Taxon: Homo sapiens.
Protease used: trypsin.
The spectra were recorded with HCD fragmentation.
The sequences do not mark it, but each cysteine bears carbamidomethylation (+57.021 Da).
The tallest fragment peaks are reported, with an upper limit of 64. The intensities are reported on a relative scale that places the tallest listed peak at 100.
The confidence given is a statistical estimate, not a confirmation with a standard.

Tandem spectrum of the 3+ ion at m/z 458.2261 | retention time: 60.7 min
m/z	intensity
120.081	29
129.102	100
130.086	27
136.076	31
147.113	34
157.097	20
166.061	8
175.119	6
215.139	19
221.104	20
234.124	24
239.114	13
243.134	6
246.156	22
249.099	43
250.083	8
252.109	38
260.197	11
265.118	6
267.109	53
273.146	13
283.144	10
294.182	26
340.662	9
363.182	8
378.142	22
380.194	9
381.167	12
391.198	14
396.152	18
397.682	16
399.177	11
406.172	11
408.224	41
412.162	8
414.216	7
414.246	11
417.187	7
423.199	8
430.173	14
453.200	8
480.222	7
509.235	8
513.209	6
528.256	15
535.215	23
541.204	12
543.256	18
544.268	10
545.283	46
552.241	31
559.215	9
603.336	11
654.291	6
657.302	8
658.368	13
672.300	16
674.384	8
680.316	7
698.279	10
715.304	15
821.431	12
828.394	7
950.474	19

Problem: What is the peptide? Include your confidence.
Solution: (+43.01)-LEHEYIHNFK 0.99

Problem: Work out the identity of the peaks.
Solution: 147.113 [y_1]; 294.182 [y_2]; 408.224 [y_3]; 545.283 [y_4]; 273.146 [y_4 2+]; 658.368 [y_5]; 821.431 [y_6]; 950.474 [y_7]; 544.268 [y_8 2+]; 363.182 [y_8 3+]; 157.097 [b_1]; 423.199 [b_3]; 552.241 [b_4]; 715.304 [b_5]; 828.394 [b_6]; 130.086 [y_1-NH3]; 391.198 [y_3-NH3]; 528.256 [y_4-NH3]; 129.102 [a_1]; 239.114 [internal-EH-CO]; 249.099 [internal-EH-H2O]; 252.109 [internal-HN]; 267.109 [internal-EH]; 378.142 [internal-EHE-H2O]; 396.152 [internal-EHE]; 399.177 [internal-HNF]; 412.162 [internal-HEY-H2O]; 414.216 [internal-YIH]; 430.173 [internal-HEY]; 543.256 [internal-HEYI]; 559.215 [internal-EHEY]; 120.081 [Imm-F]; 136.076 [Imm-Y]